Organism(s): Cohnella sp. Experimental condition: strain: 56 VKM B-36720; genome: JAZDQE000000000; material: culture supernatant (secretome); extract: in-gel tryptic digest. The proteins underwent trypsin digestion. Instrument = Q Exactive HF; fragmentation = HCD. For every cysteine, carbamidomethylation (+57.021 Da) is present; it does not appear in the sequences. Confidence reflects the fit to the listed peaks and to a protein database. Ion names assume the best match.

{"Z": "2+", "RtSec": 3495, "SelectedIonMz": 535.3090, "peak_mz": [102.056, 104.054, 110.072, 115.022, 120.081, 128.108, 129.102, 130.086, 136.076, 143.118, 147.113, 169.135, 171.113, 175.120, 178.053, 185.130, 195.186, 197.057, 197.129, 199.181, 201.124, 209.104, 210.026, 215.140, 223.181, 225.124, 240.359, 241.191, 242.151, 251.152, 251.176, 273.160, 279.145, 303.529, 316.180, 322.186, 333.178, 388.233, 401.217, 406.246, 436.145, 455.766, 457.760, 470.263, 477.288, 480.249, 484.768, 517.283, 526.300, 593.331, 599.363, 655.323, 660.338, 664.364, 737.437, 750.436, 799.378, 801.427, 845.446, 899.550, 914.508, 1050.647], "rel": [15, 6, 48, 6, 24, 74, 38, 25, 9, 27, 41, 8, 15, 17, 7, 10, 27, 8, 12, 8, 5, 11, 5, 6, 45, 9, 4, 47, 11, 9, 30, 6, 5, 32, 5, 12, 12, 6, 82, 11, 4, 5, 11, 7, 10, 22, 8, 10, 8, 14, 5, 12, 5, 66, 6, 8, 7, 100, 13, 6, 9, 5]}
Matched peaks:
y1 147.113
y3 333.178
y4 480.249
y5 593.331
y6 664.364
y7 801.427
y7^2+ 401.217
y8 914.508
y8^2+ 457.760
b3 406.246
b4 477.288
b6 737.437
y1-H2O 129.102
y1-NH3 130.086
b2-H2O 251.176
b3-H2O 388.233
a1 128.108
a2 241.191
precursor-H2O^2+ 526.300
internal AI 185.130
internal HA 209.104
internal LH 251.152
internal LHA 322.186
immonium E 102.056
immonium H 110.072
immonium F 120.081
Top candidate: [Acetyl]-LLHAIFGEK (fair, 75%) / other (speculative, 25%)